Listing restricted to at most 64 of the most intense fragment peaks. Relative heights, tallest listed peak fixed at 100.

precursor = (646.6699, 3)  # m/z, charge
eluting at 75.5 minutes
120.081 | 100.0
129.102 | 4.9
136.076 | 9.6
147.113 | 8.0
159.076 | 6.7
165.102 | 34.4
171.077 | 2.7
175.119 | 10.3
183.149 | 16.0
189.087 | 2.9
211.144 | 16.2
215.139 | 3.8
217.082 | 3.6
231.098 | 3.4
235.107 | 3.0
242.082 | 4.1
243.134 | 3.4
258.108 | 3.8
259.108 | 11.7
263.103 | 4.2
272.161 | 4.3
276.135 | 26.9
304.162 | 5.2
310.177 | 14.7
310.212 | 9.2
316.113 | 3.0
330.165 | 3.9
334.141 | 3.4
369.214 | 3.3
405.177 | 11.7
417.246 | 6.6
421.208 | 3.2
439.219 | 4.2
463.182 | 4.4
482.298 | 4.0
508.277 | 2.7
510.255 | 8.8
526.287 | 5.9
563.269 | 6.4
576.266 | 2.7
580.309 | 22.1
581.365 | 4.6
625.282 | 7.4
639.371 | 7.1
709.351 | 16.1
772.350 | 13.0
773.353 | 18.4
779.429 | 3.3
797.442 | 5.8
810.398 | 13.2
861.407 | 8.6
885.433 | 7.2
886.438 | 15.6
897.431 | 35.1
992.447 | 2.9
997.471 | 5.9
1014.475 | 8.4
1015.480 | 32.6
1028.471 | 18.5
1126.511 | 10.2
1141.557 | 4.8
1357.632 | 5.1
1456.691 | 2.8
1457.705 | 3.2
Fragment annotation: 136.076 is Y immonium, 159.076 is b2, 175.119 is y1, 272.161 is b3, 304.162 is y2, 310.212 is int(PIV), 330.165 is int(SEL), 369.214 is b4, 417.246 is y3, 482.298 is b5, 526.287 is int(PIVSE), 580.309 is y4, 581.365 is b6, 639.371 is int(PIVSEL), 709.351 is y5, 779.429 is b8-H2O, 797.442 is b8, 810.398 is y6, 897.431 is y7, 1028.471 is y8, 1141.557 is y9, 1357.632 is y11, 1456.691 is y12, 1457.705 is y12 isotope
Putative peptide: TGLPIVSELMSTEYLER, 0.99
Modified residues: none
Chemical formula: C85H140N20O29S
Calculated monoisotopic mass: 1936.9816 Da
Mass error: +3.2 ppm
Cleavages seen: 14 of 16
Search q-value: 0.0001
Source protein: 3-deoxy-7-phosphoheptulonate synthase (aroF, A0A857DH93)
Residues: 157-173
Taxon: Dehalobacter restrictus
Residues whose order the peaks leave open: T1-G2, S7-E8

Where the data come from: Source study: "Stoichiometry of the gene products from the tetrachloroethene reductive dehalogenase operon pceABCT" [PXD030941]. Origin (species): Dehalobacter restrictus. The peptides result from digestion with trypsin. Acquired on Orbitrap Exploris 480 with HCD.